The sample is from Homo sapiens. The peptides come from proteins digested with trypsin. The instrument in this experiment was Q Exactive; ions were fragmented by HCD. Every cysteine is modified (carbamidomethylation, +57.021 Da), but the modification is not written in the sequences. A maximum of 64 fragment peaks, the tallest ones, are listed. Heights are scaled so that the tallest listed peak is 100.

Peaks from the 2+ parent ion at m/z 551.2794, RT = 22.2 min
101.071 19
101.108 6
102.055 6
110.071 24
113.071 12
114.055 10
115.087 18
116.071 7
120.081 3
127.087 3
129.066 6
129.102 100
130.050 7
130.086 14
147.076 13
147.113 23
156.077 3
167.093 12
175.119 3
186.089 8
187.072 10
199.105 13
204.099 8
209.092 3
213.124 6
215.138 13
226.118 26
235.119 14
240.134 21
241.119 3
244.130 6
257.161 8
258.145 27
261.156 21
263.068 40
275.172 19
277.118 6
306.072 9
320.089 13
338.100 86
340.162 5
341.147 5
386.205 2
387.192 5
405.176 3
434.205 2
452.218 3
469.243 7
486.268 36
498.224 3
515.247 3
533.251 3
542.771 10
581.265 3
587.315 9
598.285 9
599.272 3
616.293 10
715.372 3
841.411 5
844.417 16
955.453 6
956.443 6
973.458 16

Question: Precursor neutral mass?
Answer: 1100.544 Da, calculated as (m/z − 1.00728) × 2.

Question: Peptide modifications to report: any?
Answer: Yes. To be listed: oxidation on M7.

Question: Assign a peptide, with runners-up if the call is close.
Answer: KEEQRHM(ox)K, 98%

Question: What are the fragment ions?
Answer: {"101.071": "immonium Q", "101.108": "a1", "102.055": "immonium E", "110.071": "immonium H", "129.102": "y1-H2O", "130.086": "y1-NH3", "147.113": "y1", "240.134": "b2-H2O", "241.119": "b2-NH3", "258.145": "b2", "277.118": "y2-NH3", "387.192": "b3", "498.224": "b4-NH3", "515.247": "b4", "542.771": "precursor-NH3²⁺", "587.315": "y4", "715.372": "y5", "844.417": "y6", "955.453": "b7", "956.443": "y7-NH3", "973.458": "y7"}